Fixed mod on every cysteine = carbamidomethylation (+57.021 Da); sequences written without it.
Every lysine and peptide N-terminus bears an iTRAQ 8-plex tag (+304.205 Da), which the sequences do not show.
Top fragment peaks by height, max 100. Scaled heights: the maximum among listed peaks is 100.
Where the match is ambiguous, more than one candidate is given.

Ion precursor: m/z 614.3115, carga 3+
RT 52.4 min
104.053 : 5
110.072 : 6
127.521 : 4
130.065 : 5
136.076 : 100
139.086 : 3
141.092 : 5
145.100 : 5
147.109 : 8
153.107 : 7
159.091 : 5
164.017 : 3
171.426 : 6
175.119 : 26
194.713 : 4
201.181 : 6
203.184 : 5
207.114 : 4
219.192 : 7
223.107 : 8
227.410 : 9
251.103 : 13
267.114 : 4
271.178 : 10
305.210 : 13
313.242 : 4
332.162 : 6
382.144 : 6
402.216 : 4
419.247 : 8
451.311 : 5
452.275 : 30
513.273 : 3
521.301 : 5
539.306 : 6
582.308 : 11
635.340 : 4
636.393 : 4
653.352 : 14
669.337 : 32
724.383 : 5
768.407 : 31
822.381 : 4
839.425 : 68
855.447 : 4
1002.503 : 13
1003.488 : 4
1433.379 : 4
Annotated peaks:
104.053	immonium M
136.076	immonium Y
175.119	y1
223.107	internal SY-28
251.103	internal SY
271.178	y2-17
305.210	whole tag
382.144	internal SYM
402.216	y3-17
419.247	y3
452.275	b1
521.301	b2-18
539.306	b2
582.308	y4
635.340	b3-18
653.352	b3
669.337	y5
724.383	b4
768.407	y6
822.381	b5-17
839.425	b5
1002.503	b6
Sequences that fit:
* FSNADYAVSYMLR: secure
Mods: only the fixed ones
Molecular formula: C76[13C]7H125N20[15N]O24S
Calculated monoisotopic mass: 1839.9132 Da
Precursor error: -0.3 ppm
Explained intensity: 76%
Bond coverage: 11 of 12
Observed mass: 1839.913 Da
Stretches of unproven order: M11-L12

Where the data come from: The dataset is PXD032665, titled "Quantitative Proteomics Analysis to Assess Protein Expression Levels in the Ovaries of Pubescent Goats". Sample from Capra hircus. Recorded for this sample: strain: Anhui white goat; material: ovary; itraq mix: prepubertal and pubertal ovaries. Digestion enzyme: trypsin. Acquisition was done on Q Exactive HF.